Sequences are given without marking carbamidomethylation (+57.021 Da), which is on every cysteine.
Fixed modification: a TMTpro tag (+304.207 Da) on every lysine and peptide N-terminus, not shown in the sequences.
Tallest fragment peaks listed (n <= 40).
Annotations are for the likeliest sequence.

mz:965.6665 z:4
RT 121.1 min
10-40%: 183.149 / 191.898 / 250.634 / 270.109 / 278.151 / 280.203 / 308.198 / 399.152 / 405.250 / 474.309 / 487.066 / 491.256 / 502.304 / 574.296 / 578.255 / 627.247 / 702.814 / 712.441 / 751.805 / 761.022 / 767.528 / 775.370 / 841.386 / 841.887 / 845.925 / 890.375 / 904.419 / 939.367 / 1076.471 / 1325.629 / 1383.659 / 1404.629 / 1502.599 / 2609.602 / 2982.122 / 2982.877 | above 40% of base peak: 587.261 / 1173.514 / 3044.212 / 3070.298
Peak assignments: 574.296 (y6), 775.370 (y9), 904.419 (y10), 1076.471 (y12), 1173.514 (y13), 587.261 (y13^2), 1383.659 (y15), 845.925 (y18^2), 578.255 (y13-18^2), 1502.599 (b10-98), 751.805 (b10-98^2), 939.367 (b13-98^2), 270.109 (int. PGD), 308.198 (int. PPL), 399.152 (int. PGDE), 405.250 (int. PPPL), 502.304 (int. PPPPL)
Suggested sequence: RTS(+79.97)LDS(+79.97)GHS(+79.97)DPPT(+79.97)PPPPLPLPGDEGGSPASGSR (35%); alternatively RT(+79.97)SLDS(+79.97)GHS(+79.97)DPPT(+79.97)PPPPLPLPGDEGGSPASGSR (25%); alternatively RT(+79.97)S(+79.97)LDSGHS(+79.97)DPPT(+79.97)PPPPLPLPGDEGGSPASGSR (15%); alternatively RT(+79.97)S(+79.97)LDS(+79.97)GHSDPPT(+79.97)PPPPLPLPGDEGGSPASGSR (15%); alternatively other (10%)
These differ only in where the modification sits.
Protein's organism: Mus musculus
Measured neutral mass: 3858.637 Da

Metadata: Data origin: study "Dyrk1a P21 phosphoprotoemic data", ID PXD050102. The sample is from Mus musculus. The study characterises knock-in mice carrying a human autism-linked Dyrk1a frameshift mutation (I48K) and tests whether early chronic lithium treatment rescues their phenotypes. Whole-brain phospho-proteomes were compared between wild-type and mutant mice, vehicle- or lithium-treated, at postnatal day 21. Only two fraction runs are deposited, so each run likely holds several conditions. Protease for the digest: trypsin. Tandem mass spectra were obtained on Orbitrap Fusion by means of HCD fragmentation.